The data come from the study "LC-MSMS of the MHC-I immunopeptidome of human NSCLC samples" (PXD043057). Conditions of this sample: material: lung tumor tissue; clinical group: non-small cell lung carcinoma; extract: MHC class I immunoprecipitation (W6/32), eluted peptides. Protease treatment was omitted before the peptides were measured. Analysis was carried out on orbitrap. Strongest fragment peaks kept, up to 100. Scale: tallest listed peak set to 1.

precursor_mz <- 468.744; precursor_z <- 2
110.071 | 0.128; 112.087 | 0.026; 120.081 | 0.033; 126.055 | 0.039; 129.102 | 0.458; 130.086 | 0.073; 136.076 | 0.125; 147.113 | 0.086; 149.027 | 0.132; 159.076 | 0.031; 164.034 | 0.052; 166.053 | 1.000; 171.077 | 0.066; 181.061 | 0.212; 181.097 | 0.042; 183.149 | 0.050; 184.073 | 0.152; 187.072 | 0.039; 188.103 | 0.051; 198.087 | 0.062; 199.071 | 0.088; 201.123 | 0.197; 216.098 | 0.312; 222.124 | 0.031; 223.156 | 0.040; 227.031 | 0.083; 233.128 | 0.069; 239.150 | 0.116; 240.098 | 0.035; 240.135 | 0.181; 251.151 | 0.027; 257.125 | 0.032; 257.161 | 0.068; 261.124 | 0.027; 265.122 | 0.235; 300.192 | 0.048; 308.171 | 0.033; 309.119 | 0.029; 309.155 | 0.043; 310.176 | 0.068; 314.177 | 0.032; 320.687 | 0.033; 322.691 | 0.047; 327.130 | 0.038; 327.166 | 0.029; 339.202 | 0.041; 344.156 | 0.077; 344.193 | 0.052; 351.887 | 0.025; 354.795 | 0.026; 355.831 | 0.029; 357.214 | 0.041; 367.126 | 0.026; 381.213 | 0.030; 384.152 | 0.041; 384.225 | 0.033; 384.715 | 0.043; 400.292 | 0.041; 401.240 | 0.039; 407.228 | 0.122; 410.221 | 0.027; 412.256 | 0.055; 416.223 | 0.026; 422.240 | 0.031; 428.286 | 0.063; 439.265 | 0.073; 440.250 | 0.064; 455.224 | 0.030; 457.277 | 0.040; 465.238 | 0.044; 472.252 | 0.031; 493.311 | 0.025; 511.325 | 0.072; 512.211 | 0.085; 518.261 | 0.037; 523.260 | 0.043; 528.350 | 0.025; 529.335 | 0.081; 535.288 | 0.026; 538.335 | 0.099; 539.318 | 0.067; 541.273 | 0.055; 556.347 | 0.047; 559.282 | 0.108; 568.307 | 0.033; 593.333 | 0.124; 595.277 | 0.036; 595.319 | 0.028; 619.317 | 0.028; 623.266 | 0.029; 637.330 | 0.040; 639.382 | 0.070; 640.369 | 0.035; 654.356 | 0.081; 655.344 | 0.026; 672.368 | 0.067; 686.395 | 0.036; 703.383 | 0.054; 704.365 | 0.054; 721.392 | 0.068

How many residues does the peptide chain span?
Peptide length = 8 residues.

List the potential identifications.
SQQKSLVM[Oxidation]
Posterior probability: 99%
Close rivals: n/a

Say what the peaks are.
166.053	y1
188.103	a2
198.087	b2-H2O
199.071	b2-NH3
201.123	y2-CH4SO
216.098	b2
265.122	y2
300.192	int. SLV
327.130	b3-NH3
344.156	b3
344.193	int. QKS
401.240	y4-CH4SO
416.223	y7-H2O 2+
428.286	int. KSLV
455.224	b4-NH3
457.277	int. QKSL
465.238	y4
472.252	b4
529.335	y5-CH4SO
541.273	b5-H2O
559.282	b5
593.333	y5
654.356	b6-H2O
655.344	b6-NH3
672.368	b6
703.383	y6-H2O
704.365	y6-NH3
721.392	y6